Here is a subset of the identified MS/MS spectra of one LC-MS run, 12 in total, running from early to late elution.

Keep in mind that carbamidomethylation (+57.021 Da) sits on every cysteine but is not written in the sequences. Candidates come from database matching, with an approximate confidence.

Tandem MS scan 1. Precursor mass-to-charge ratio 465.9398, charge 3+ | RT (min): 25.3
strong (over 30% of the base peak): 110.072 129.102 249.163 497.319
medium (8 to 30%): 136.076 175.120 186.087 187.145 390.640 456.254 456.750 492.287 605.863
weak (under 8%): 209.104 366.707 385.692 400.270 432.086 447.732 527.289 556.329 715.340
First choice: GQVKAESAKPPKR [0.99]
PTMs: none
Error: -1.3 ppm
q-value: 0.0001
Peak annotations:
175.120,y1
400.270,y3
497.319,y4
249.163,y4 2+
492.287,y9 2+
556.329,y10 2+
605.863,y11 2+
186.087,b2

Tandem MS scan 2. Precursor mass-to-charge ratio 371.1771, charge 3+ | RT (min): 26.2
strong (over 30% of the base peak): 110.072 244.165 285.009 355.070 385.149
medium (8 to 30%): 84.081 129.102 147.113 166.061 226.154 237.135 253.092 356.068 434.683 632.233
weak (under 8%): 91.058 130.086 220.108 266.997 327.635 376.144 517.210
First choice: VHSYEHDPK [0.90]
PTMs: none
Error: +0.0 ppm
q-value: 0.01
Peak annotations:
147.113,y1
244.165,y2
237.135,b2
434.683,b7 2+
129.102,y1-H2O
130.086,y1-NH3
226.154,y2-H2O
84.081,imm K-NH3
110.072,imm H

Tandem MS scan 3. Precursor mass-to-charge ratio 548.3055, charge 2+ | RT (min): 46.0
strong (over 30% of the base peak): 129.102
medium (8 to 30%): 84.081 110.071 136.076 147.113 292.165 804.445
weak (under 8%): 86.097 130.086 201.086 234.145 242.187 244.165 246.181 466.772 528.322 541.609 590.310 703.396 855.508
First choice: YKTITNEVK [0.99]
PTMs: none
Error: -0.7 ppm
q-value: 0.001
Peak annotations:
147.113,y1
246.181,y2
590.310,y5
703.396,y6
804.445,y7
466.772,y8 2+
292.165,b2
129.102,y1-H2O
130.086,y1-NH3
84.081,imm K-NH3
86.097,imm L/I
136.076,imm Y

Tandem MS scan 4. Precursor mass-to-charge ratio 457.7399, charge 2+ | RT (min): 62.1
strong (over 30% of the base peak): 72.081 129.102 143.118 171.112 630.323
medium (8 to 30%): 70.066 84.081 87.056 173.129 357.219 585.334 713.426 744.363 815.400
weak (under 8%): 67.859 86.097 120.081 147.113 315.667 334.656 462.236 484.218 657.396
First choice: VANPAWEK [0.99]
PTMs: none
Error: -0.6 ppm
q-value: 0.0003
Peak annotations:
147.113,y1
462.236,y3
630.323,y5
315.667,y5 2+
744.363,y6
815.400,y7
171.112,b2
129.102,y1-H2O
143.118,a2
484.218,PAWE internal
70.066,imm P
72.081,imm V
84.081,imm K-NH3
87.056,imm N

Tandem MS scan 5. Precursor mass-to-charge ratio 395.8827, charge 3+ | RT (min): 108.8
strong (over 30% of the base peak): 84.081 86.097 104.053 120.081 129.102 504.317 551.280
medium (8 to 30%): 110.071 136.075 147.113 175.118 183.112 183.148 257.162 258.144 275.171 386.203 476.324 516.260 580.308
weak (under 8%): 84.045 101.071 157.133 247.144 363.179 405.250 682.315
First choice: KIYVMFEQK [0.99]
PTMs: none
Error: -0.1 ppm
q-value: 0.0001
Peak annotations:
147.113,y1
275.171,y2
551.280,y4
682.315,y5
405.250,b3
504.317,b4
129.102,y1-H2O
257.162,y2-H2O
258.144,y2-NH3
386.203,y3-H2O
476.324,a4
84.045,imm E-H2O
84.081,imm K-NH3
86.097,imm L/I
101.071,imm Q
104.053,imm M
120.081,imm F
136.075,imm Y

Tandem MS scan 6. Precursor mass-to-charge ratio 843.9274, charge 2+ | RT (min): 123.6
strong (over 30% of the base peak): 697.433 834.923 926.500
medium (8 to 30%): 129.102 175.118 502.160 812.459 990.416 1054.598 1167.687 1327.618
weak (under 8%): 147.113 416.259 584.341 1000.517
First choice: ESGMDLKNDPLALQR [0.99]
PTMs: none
Error: -0.3 ppm
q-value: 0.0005
Peak annotations:
175.118,y1
416.259,y3
697.433,y6
812.459,y7
926.500,y8
1054.598,y9
1167.687,y10
584.341,y10 2+
990.416,b9
502.160,b5-H2O
834.923,prec-H2O 2+

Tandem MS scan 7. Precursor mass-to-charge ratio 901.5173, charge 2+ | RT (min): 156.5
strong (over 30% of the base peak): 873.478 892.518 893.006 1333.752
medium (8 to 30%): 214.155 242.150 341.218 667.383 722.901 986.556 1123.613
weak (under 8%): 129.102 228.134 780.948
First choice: QIVQPLHLGITEAGGLR [0.90]
PTMs: none
Error: -0.5 ppm
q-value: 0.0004
Peak annotations:
873.478,y9
986.556,y10
1123.613,y11
1333.752,y13
667.383,y13 2+
780.948,y15 2+
242.150,b2
341.218,b3
722.901,y14-NH3 2+
214.155,a2
892.518,prec-H2O 2+
893.006,prec-NH3 2+
228.134,VQ internal

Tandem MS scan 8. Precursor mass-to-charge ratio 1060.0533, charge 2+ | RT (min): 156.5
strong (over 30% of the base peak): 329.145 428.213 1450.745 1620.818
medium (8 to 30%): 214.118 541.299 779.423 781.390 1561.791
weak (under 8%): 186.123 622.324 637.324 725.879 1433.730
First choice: NVDVIQPGNGIMHQINLEK [0.90]
PTMs: none
Error: +1.4 ppm
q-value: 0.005
Peak annotations:
1450.745,y13
725.879,y13 2+
214.118,b2
329.145,b3
428.213,b4
541.299,b5
1433.730,y13-NH3
1561.791,y14-NH3
781.390,y14-NH3 2+
186.123,a2

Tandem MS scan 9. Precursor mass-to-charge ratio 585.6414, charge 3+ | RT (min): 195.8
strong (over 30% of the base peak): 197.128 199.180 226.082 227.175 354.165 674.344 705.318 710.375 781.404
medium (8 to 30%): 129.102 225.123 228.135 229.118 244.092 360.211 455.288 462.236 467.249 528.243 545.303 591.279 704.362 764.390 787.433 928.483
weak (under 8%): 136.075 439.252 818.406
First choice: VQPPFADAAALEAEVAR [0.90]
PTMs: none
Error: +1.4 ppm
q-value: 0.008
Peak annotations:
545.303,y5
674.344,y6
787.433,y7
764.390,y15 2+
228.135,b2

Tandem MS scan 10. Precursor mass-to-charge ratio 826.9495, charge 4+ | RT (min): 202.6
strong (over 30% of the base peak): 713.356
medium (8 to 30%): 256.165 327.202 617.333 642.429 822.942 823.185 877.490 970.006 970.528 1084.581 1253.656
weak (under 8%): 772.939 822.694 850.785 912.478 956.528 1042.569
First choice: GIRDDELLLLDLHQEPLLHQEAWGLKPR [0.90]
PTMs: none
Error: -1.2 ppm
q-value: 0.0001
Peak annotations:
956.528,y8
1084.581,y9
772.939,y13 2+
970.006,y16 2+
912.478,b8
1253.656,b11
1042.569,b18 2+
822.694,prec-NH3 4+

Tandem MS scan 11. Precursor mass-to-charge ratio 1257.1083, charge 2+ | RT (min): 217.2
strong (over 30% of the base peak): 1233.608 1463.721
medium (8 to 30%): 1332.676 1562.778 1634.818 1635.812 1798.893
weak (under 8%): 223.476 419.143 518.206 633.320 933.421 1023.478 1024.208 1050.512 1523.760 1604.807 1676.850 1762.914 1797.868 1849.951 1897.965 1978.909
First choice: SMMSVQSSLVMVPINEFGTEAQK [0.90]
PTMs: none
Error: +0.3 ppm
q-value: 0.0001
Peak annotations:
633.320,y6
1023.478,y9
1233.608,y11
1332.676,y12
1463.721,y13
1562.778,y14
1762.914,y16
1849.951,y17
1050.512,b10
1604.807,b15
419.143,b4-H2O
518.206,b5-H2O
933.421,b9-H2O

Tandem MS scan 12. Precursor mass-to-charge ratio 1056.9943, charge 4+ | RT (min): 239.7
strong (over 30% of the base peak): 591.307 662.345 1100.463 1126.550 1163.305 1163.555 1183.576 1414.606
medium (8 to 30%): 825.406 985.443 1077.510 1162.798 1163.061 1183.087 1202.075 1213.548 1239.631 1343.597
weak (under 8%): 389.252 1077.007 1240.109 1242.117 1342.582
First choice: NGCILHYQQNDAVLKDGDLVLIDAGCEIDCYASDITR [0.90]
PTMs: only the fixed ones
Error: -1.9 ppm
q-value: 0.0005
Peak annotations:
389.252,y3
591.307,y5
662.345,y6
825.406,y7
985.443,y8
1100.463,y9
1213.548,y10
1342.582,y11
1343.597,b11
1414.606,b12

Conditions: Biological source: Pseudomonas putida KT2440. Sample details: strain: PaW85 (KT2440 isogenic); material: whole cells; genotype: truA deletion; medium: M9 glucose + casamino acids; time: mid-log phase. The digestion used trypsin. Note that the instrument was LTQ Orbitrap XL.